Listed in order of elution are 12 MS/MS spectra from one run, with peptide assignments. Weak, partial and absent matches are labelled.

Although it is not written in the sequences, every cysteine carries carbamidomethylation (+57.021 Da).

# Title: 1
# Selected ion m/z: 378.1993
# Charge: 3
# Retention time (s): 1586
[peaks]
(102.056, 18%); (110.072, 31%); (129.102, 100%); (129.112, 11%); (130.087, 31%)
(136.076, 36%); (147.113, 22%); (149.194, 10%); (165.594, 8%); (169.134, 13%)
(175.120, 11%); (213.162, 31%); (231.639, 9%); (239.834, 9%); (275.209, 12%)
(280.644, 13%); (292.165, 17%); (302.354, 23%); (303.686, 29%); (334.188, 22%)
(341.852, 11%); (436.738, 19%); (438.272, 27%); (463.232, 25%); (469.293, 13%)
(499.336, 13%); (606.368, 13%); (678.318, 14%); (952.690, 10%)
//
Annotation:
y1 +K: 147.113
y2 +K: 275.209
y3 +Y: 438.272
y5 +PA: 606.368
y5^2: 303.686
y7^2 +HE: 436.738
y1-H2O: 129.102
y1-NH3: 130.087
b3-CH4SO: 334.188
b4-CH4SO: 463.232
immonium E: 102.056
immonium H: 110.072
immonium Y: 136.076
Candidate: M[Oxidation]IHEPAYKK
Probability: 0.95
Residues whose order the peaks leave open: M1-I2, H3-E4, P5-A6

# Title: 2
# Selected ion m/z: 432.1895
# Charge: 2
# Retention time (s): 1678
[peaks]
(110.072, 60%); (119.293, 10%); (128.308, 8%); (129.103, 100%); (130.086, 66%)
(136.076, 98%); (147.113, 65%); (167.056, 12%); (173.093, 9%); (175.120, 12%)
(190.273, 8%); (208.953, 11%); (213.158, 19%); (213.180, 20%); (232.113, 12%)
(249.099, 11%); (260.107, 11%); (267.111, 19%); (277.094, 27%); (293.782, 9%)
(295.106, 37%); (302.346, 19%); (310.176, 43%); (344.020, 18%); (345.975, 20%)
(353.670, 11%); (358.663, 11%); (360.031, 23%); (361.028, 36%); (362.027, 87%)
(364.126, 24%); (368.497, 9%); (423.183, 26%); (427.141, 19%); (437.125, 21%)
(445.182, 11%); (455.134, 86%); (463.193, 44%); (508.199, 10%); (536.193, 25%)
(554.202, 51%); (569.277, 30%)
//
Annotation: none made
Candidate: no peptide assigned

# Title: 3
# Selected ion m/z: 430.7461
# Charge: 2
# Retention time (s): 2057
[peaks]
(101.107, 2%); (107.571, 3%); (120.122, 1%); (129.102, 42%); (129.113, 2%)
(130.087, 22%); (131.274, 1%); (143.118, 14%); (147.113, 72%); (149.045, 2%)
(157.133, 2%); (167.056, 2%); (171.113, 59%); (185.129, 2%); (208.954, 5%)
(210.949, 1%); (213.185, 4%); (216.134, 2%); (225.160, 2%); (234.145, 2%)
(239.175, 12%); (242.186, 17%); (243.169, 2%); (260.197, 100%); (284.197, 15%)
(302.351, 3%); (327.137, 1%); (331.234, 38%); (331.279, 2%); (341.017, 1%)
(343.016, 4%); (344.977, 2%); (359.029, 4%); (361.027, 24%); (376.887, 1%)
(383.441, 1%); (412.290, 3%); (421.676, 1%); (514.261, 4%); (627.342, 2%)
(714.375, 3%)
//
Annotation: none made
Candidate: no confident match

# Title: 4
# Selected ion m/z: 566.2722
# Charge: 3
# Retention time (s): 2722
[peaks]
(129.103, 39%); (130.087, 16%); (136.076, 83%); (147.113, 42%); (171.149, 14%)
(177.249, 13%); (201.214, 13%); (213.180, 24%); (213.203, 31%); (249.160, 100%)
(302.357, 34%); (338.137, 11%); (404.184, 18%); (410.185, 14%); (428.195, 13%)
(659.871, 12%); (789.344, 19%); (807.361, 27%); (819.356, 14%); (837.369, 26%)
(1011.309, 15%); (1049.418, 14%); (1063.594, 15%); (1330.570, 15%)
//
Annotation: none made
Candidate: unknown

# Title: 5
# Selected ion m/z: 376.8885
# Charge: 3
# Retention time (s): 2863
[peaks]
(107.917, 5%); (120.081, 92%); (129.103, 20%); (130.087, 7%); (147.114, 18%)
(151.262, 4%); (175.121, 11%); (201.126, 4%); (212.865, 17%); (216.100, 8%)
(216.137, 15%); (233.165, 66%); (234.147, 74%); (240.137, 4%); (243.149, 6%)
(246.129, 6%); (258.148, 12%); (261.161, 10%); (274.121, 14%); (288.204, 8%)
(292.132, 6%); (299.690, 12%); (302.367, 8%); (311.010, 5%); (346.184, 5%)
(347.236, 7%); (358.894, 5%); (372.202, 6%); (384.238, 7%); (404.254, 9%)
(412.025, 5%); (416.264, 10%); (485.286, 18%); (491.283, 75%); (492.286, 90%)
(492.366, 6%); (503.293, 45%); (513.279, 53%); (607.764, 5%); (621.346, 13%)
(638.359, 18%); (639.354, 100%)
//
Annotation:
y1 +R: 175.121
y2 +L: 288.204
y3 +Q: 416.264
y4 +S: 503.293
b3 +IRN: 384.238
b4 +E: 513.279
y4-H2O: 485.286
y4-H2O^2: 243.149
y5-H2O^2: 299.690
Candidate: IRNELSQLR
Probability: 0.90
Residues whose order the peaks leave open: I1-N3

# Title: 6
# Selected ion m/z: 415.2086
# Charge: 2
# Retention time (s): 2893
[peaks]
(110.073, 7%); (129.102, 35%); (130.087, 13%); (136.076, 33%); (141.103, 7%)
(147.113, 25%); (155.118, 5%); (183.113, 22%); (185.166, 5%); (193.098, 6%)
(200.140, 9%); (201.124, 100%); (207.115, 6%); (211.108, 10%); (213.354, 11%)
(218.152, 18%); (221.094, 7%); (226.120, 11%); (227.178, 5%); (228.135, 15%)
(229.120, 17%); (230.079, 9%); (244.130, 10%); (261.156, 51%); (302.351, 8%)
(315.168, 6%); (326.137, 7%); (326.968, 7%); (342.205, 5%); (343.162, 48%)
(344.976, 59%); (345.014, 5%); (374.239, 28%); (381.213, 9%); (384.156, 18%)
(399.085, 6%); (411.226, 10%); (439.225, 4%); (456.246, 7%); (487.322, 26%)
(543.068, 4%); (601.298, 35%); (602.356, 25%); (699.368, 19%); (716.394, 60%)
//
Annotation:
y1 +K: 147.113
y2 +A: 218.152
y3 +Y: 381.213
y5 +GY: 601.298
b2 +DL: 229.120
y1-H2O: 129.102
y1-NH3: 130.087
y2-H2O: 200.140
b2-H2O: 211.108
a2: 201.124
internal-GYY: 384.156
immonium Y: 136.076
Candidate: DLGYYAK
Probability: 0.55

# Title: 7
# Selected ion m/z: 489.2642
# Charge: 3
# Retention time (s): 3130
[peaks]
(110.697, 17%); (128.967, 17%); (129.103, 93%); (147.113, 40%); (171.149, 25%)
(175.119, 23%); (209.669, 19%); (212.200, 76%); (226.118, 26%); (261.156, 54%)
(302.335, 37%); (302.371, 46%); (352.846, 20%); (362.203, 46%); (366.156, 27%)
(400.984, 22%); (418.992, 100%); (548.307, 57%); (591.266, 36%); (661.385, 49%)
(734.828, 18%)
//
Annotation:
y1 +K: 147.113
y2 +N: 261.156
y3 +T: 362.203
y5 +SV: 548.307
y6 +I: 661.385
b3 +NNH: 366.156
b5 +PQ: 591.266
y1-H2O: 129.103
Candidate: NNHPQLTISVTNK
Probability: 0.99
Residues whose order the peaks leave open: N1-H3, P4-Q5, L6-T7, S9-V10

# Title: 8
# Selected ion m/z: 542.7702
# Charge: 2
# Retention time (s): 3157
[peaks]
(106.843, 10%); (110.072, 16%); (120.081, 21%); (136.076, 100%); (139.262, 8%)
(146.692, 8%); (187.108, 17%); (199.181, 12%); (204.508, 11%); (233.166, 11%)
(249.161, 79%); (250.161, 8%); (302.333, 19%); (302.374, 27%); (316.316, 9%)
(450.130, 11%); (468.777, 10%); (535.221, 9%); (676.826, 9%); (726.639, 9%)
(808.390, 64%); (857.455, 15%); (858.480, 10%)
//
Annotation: none made
Candidate: not identified

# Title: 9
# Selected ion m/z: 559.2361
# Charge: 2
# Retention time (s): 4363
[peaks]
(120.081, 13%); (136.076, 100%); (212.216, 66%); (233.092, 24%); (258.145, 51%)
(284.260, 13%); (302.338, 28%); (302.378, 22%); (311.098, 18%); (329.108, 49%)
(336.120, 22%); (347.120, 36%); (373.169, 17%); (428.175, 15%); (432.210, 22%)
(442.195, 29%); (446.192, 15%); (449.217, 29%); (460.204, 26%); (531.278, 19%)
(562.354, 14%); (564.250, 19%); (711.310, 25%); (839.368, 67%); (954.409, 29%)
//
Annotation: none made
Candidate: unknown

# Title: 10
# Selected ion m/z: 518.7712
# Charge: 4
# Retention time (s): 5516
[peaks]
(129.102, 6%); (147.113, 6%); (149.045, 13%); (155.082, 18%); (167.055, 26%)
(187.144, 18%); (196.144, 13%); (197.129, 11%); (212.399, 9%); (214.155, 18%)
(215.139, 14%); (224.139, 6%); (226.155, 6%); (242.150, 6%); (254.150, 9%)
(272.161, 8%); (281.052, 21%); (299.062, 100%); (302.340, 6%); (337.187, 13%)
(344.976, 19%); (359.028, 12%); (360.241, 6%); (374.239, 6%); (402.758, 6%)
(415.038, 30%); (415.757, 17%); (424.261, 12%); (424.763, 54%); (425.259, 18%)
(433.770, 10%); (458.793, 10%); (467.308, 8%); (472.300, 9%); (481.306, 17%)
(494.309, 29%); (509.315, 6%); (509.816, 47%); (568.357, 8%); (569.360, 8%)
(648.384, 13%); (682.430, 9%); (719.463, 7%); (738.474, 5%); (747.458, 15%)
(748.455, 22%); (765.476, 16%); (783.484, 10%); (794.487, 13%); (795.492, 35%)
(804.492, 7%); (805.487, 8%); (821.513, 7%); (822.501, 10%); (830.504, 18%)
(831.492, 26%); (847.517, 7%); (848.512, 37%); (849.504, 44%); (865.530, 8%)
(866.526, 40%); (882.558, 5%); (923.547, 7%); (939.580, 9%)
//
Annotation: none made
Candidate: unassigned

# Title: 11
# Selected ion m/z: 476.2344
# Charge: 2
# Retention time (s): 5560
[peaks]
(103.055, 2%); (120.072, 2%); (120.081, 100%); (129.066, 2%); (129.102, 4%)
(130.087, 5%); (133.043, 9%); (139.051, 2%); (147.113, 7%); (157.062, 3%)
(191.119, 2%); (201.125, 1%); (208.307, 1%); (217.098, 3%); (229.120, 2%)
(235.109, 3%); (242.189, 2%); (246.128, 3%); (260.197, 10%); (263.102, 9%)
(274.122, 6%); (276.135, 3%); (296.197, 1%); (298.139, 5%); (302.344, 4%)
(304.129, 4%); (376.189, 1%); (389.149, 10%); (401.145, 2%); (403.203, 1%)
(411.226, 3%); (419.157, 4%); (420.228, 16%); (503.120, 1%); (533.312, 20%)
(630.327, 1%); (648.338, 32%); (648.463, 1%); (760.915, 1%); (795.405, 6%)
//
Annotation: none made
Candidate: unassigned

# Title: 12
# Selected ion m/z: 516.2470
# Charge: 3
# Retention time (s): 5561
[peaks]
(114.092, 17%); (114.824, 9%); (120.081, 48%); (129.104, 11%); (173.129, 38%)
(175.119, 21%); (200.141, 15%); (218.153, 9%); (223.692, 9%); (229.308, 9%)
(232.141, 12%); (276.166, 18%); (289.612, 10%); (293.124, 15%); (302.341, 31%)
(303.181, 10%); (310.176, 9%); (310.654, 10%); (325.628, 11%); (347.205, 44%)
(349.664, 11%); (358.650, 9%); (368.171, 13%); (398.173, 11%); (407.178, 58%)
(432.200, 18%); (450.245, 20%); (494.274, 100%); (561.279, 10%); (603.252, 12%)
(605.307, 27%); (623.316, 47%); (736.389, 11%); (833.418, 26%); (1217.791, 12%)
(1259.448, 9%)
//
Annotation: none made
Candidate: no peptide assigned

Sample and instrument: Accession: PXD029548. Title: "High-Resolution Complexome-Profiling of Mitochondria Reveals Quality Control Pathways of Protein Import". The sample comes from Saccharomyces cerevisiae. Mitochondria (1 mg) isolated by differential centrifugation, solubilised in 1% digitonin, separated by blue native gradient PAGE, cryo-sliced (300 µm); slices digested and analysed by LC-MS/MS on an Orbitrap Exploris 480. Recorded for this sample: material: isolated mitochondria; extract: digitonin-solubilised protein complexes, blue native gel slice; fraction: gel slice 113. Digestion was done with trypsin. Which instrument? Orbitrap Exploris 480.